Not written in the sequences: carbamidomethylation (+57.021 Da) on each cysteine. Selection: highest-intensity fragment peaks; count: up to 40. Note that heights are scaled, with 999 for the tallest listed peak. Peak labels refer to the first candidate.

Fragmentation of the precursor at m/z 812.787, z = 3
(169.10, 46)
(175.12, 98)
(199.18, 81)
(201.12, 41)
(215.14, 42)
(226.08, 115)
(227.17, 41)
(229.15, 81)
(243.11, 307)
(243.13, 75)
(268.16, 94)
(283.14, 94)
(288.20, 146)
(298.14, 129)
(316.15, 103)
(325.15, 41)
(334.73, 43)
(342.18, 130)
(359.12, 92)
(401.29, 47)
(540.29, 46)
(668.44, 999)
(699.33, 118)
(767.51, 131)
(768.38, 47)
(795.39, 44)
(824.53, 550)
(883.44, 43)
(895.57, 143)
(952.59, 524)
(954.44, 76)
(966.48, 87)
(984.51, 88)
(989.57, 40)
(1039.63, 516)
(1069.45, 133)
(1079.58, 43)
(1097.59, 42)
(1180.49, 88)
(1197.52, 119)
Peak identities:
y1: 175.12
y2: 288.20
y3: 401.29
y6: 668.44
y6^2: 334.73
y7: 767.51
y8: 824.53
y9: 895.57
y10: 952.59
y11: 1039.63
b2: 243.11
b3: 342.18
b6: 699.33
b9: 984.51
b10: 1097.59
b2-17: 226.08
b3-17: 325.15
b7-17: 795.39
b9-18: 966.48
b10-18: 1079.58
internal-PA: 169.10
internal-LL-28: 199.18
internal-TL: 215.14
internal-LL: 227.17
internal-LE: 243.13
internal-VPA: 268.16
Matches:
1. NQVEDLLATLEK(+43.01)SGAGVPAVILR	near certain
Species: Homo sapiens | Measured neutral mass: 2435.339 Da

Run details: Organism: Homo sapiens. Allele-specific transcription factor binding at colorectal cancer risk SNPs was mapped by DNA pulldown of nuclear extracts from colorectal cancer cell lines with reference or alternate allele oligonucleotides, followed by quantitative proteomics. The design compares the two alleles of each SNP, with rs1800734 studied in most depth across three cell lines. Sample details: strain: LoVo. Digest: trypsin. Frag. method: HCD.